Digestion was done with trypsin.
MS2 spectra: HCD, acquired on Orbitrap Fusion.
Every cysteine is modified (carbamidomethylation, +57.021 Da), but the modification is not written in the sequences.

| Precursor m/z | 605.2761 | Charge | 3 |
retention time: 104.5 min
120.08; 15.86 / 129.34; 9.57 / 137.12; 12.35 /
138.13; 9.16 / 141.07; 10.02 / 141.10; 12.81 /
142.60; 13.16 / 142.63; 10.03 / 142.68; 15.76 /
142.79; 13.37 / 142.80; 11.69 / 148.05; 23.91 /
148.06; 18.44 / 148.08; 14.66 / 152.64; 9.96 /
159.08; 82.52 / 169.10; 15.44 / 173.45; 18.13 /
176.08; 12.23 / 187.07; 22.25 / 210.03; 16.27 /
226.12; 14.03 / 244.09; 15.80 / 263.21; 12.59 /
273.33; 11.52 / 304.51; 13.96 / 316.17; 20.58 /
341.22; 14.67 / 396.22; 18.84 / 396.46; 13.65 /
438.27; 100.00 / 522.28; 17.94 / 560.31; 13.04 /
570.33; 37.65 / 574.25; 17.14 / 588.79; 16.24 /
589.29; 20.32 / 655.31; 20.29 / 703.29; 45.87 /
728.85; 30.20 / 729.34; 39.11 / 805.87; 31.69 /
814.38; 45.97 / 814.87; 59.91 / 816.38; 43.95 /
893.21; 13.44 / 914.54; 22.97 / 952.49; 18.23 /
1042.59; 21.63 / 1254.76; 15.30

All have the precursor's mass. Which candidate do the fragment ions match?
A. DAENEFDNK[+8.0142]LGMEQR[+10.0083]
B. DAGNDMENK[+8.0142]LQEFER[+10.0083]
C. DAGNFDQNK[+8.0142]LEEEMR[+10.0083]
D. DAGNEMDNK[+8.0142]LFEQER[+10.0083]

Option C, DAGNFDQNK[+8.0142]LEEEMR[+10.0083].

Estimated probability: 0.99
Annotated peaks: F immonium at 120.08; a2 at 159.08; b2 at 187.07; b3 at 244.09; y2 at 316.17; y4 at 574.25; y9-H2O(2+) at 588.79; y9-NH3(2+) at 589.29; y10(2+) at 655.31; y5 at 703.29; y11(2+) at 728.85; y13-NH3(2+) at 805.87; y13(2+) at 814.38; y6 at 816.38; y7 at 952.49